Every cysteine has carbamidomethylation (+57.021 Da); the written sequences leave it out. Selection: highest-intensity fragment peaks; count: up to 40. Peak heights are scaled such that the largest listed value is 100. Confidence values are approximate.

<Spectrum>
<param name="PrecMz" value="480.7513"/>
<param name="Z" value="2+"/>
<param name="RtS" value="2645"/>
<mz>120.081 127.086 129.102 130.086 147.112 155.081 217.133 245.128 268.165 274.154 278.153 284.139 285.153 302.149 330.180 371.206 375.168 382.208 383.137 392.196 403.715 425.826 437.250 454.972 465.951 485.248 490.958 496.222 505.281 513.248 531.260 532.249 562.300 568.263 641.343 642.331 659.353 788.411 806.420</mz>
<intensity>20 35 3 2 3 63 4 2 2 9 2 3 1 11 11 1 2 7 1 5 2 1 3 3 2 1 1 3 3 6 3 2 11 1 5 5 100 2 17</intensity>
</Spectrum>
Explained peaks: 147.112 -> y1; 278.153 -> y2; 392.196 -> y3; 505.281 -> y4; 562.300 -> y5; 659.353 -> y6; 330.180 -> y6^2+; 806.420 -> y7; 403.715 -> y7^2+; 155.081 -> b2; 302.149 -> b3; 129.102 -> y1-H2O; 130.086 -> y1-NH3; 375.168 -> y3-NH3; 642.331 -> y6-NH3; 284.139 -> b3-H2O; 127.086 -> a2; 274.154 -> a3; 217.133 -> int PF-CO; 245.128 -> int PF; 268.165 -> int PGL; 285.153 -> int GLN; 382.208 -> int PGLN; 513.248 -> int PGLNM; 120.081 -> imm F
Top hit: GPFPGLNMK [near certain]
Mods: none | Chemical formula: C44H69N11O11S | Monoisotopic mass: 959.4899 Da | Explained intensity: 92% | Protein: Probable serine carboxypeptidase CPVL (CPVL, Q9H3G5) | Measured neutral mass: 959.488 Da

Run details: Sample source (organism): Homo sapiens. Which fragmentation method? HCD.